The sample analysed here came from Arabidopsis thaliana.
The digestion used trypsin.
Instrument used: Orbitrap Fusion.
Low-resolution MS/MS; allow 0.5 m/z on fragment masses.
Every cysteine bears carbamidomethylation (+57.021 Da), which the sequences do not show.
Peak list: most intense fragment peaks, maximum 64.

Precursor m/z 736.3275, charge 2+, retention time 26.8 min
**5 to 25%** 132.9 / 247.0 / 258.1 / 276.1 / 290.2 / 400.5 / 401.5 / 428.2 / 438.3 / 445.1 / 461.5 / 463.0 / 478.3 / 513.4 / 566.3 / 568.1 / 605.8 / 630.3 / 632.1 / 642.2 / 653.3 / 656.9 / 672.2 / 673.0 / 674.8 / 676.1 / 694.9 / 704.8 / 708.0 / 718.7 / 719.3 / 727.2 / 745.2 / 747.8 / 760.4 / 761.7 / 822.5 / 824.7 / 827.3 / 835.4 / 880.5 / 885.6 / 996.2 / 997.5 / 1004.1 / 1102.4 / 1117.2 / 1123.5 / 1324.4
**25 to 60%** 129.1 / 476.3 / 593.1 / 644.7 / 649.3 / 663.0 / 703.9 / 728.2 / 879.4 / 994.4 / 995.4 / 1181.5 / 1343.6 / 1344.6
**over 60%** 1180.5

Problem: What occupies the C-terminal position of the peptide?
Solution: Arginine, R.

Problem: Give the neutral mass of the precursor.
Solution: 1470.640 Da; that is (m/z − 1.00728) times 2.

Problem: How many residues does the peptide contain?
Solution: The peptide has 13 residues.

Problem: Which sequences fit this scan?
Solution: KYGEDGCADVTTR, probability 99%

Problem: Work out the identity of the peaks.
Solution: y(2) at 276.1, y(4) at 476.3, b(4) at 478.3, b(5) at 593.1, b(12)^2 at 649.3, y(7) at 822.5, y(8) at 879.4, y(8)+i at 880.5, y(9) at 994.4, y(10) at 1123.5, y(11) at 1180.5, y(11)+i at 1181.5, y(12) at 1343.6, y(12)+i at 1344.6

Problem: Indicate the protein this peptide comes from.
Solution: Ferredoxin--nitrite reductase, chloroplastic (NIR1, Q39161), residues 154 to 166; the same sequence is also encoded elsewhere (other genes: 3).

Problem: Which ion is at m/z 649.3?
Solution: The signal at m/z 649.3 corresponds to b(12)^2, namely the first 12 residues (KYGEDGCADVTT), charge 2+.

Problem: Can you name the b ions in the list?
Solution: b4, b5 and b12.

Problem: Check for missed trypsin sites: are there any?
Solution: Missed after K1; count 1.